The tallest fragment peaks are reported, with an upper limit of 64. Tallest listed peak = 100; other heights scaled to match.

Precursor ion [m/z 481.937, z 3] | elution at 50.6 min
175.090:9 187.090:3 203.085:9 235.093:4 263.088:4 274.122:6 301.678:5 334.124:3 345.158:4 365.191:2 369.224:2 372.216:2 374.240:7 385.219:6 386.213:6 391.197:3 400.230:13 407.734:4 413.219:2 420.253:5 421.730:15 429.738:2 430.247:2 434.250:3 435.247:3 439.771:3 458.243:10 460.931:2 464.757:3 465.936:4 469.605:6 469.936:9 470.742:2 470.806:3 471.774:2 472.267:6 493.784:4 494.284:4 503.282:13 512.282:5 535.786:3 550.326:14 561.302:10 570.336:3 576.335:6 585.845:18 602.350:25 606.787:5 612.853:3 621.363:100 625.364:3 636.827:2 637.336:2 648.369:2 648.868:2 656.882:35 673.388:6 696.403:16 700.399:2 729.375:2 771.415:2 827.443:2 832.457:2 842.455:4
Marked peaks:
175.090	a2
203.085	b2
274.122	b3
301.678	y6++
345.158	b4
374.240	y4
385.219	int KNAA
386.213	b8++
413.219	b9-NH3++
421.730	b9++
429.738	y9++
430.247	a5
458.243	b5
493.784	y10++
494.284	y10++ iso1
503.282	y5
535.786	b11++
550.326	y11++
585.845	y12++
602.350	y6
612.853	y13-NH3++
621.363	y13++
648.369	y14-NH3++
648.868	y14-NH3++ iso1
656.882	y14++
673.388	y7
771.415	b8
842.455	b9
Possible identities:
* MAAAIKNAAVEGGIK, 0.99
PTMs: none
Calculated mass: 1442.7915 Da
Intensity explained: 67%
Precursor neutral mass: 1442.789 Da
Residues the ladder does not order: N7-A8, G12-K15

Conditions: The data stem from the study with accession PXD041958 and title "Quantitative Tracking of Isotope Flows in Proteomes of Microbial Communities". Experimental condition: organism: acid mine drainage microbial community; material: biofilm; time: time point 0; setting: laboratory bioreactor, 40 °C, aerobic. Peptides were produced with trypsin as the protease. Fragment spectra were generated by CID and measured on LTQ Orbitrap Velos.